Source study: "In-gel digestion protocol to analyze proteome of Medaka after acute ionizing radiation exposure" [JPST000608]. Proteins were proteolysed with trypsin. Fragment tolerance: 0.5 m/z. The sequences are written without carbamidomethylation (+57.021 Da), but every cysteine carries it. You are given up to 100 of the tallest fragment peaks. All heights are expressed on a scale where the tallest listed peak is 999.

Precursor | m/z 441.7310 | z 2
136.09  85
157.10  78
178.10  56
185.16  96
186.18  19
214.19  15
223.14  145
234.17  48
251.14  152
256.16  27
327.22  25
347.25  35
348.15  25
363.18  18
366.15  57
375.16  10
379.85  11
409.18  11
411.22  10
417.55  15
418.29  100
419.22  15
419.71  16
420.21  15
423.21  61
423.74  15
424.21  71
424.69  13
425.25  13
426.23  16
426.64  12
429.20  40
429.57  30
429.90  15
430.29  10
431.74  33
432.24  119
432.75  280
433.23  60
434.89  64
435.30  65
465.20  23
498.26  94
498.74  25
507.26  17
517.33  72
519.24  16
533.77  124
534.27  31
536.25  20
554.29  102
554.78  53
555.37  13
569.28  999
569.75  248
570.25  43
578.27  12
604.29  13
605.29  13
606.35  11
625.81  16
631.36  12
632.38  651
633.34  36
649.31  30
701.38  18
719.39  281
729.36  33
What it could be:
* YSDVALSK - near certain
Mods: none | Formula: C39H63N9O14 | Calculated mass: 881.4494 Da | Mass error: -2.3 ppm | Matched intensity: 39% | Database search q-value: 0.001 | Neutral mass: 881.447 Da | Order not shown by the fragments: S7-K8
Peak identities:
  223.14 a2
  234.17 y2
  251.14 b2
  347.25 y3
  366.15 b3
  418.29 y4
  419.22 y4 iso1
  432.75 prec-H2O++
  465.20 b4
  517.33 y5
  536.25 b5
  632.38 y6
  633.34 y6 iso1
  649.31 b6
  719.39 y7